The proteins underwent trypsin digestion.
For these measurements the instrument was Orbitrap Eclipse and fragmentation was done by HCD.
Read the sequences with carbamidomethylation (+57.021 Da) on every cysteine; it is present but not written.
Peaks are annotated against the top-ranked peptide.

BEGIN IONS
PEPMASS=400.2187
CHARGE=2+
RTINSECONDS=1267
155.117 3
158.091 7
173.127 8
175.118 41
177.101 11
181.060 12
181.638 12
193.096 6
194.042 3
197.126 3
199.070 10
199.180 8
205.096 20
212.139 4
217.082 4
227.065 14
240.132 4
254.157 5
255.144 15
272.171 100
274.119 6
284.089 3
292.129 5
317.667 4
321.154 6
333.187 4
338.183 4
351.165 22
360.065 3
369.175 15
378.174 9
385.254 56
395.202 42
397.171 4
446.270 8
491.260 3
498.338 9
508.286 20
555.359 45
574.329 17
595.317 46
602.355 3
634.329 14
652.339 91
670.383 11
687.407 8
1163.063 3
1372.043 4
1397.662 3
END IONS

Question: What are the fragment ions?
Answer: y(1)-NH3+ 158.091, y(1)+ 175.118, a(2)+ 217.082, b(2)-H2O+ 227.065, y(2)-NH3+ 255.144, y(2)+ 272.171, b(3)-H2O+ 284.089, y(3)+ 385.254, b(4)-H2O+ 397.171, y(4)+ 498.338, y(5)+ 555.359, y(6)+ 670.383

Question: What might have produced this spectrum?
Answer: EDGLIPR, probability 0.99

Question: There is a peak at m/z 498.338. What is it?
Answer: The peak at m/z 498.338 is the ion y(4)+, which here means the last 4 residues (LIPR), charge 1+.

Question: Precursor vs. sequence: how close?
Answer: The calculated value is m/z 400.2191, and the resulting error is -0.9 ppm.